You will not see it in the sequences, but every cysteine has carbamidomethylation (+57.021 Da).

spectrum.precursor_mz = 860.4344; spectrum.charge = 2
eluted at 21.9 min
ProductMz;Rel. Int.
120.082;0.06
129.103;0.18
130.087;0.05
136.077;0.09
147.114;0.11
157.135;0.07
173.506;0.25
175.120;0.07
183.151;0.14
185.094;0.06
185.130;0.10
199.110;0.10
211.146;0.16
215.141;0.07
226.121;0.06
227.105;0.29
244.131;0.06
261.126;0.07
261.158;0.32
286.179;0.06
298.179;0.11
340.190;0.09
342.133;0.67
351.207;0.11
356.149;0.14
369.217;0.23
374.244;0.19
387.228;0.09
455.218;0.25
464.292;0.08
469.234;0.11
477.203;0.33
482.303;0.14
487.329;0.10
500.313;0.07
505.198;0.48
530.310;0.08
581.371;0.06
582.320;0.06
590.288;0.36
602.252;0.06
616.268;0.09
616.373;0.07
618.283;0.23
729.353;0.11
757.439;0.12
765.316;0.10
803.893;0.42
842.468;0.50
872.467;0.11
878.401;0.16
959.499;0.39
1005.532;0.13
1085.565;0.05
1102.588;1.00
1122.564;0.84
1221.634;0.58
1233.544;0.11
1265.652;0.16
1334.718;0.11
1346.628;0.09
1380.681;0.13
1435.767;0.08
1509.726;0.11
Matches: {"IPEDYPYPEEILNK": "99%"}
Molecular formula: C80H118N16O26
Calculated mass: 1718.8403 Da
Mass error: +8.1 ppm
Explained intensity: 60%
Backbone bonds with an ion: 12 of 13
Source protein: Probable kynurenine--oxoglutarate transaminase BNA3 (BNA3, P47039)
Neutral mass: 1718.854 Da
Stretches of unproven order: P8-E9
Interpreted peaks:
- y9, 1102.588
- internal PED, 342.133
- y7, 842.468
- internal PEDY, 505.198
- y13(2+), 803.893
- a5, 590.288
- y2, 261.158
- b4, 455.218
- b5, 618.283
- y3, 374.244
- y1-18, 129.103
- b2, 211.146
- y10, 1265.652
- b7, 878.401
- a2, 183.151
- internal PEE, 356.149
- y11, 1380.681
- y8, 1005.532
- internal PEEI, 469.234
- y12, 1509.726
- y1, 147.114
- b10, 1233.544
- internal PYPEEI, 729.353
- internal PEDYPY, 765.316
- y4, 487.329
- internal PYPEE, 616.268
- b3, 340.190
- b11, 1346.628
- Imm-Y, 136.077
- y5, 616.373
- internal PEEIL, 582.320
- y2-17, 244.131
- internal PEDYP, 602.252
- y9-17, 1085.565
- y1-17, 130.087

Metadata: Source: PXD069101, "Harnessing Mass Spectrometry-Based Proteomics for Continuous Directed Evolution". Species of origin: Saccharomyces cerevisiae. The sample: method: nano C18 LC, Orbitrap Fusion DDA, label-free. Proteolysis was carried out with trypsin. Frag. method: HCD.